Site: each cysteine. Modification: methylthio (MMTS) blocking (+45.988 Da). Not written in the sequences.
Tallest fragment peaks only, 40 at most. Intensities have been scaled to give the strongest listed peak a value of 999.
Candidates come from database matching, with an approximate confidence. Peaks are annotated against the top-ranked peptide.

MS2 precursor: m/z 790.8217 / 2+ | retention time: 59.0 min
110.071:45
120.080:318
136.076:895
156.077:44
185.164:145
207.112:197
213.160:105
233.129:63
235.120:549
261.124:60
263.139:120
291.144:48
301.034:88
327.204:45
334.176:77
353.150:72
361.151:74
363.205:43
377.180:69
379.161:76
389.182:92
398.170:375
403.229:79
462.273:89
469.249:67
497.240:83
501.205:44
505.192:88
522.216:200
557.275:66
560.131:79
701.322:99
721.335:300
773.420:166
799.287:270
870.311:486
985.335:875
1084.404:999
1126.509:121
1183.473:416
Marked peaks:
- 522.216: y(4)
- 870.311: y(7)
- 985.335: y(8)
- 1084.404: y(9)
- 1183.473: y(10)
- 398.170: b(3)
- 497.240: b(4)
- 505.192: y(4)-NH3
- 207.112: a(2)
- 263.139: internal YV
- 334.176: internal AYV
- 136.076: imm(Y)
Rank 1: YAYVVDACQPTCR, 0.99
PTMs: only the fixed ones
Molecular formula: C66H101N17O20S4
Mass error: -0.2 ppm
Explained intensity: 59%
Bond coverage: 5 of 12
From protein: Mucin-5B (MUC5B, Q9HC84)
Species: Homo sapiens
Order not shown by the fragments: Y1-Y3, A7-Q9, P10-R13

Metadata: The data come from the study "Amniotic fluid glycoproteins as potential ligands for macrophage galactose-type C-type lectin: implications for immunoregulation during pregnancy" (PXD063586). Species of origin: Homo sapiens. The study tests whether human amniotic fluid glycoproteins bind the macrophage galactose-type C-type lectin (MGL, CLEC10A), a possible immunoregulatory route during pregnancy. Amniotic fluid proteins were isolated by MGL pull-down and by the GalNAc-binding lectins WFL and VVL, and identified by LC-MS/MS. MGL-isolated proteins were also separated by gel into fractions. Conditions of this sample: material: amniotic fluid. Cleaved with trypsin. Measurements were performed with Orbitrap Exploris 480 as the instrument.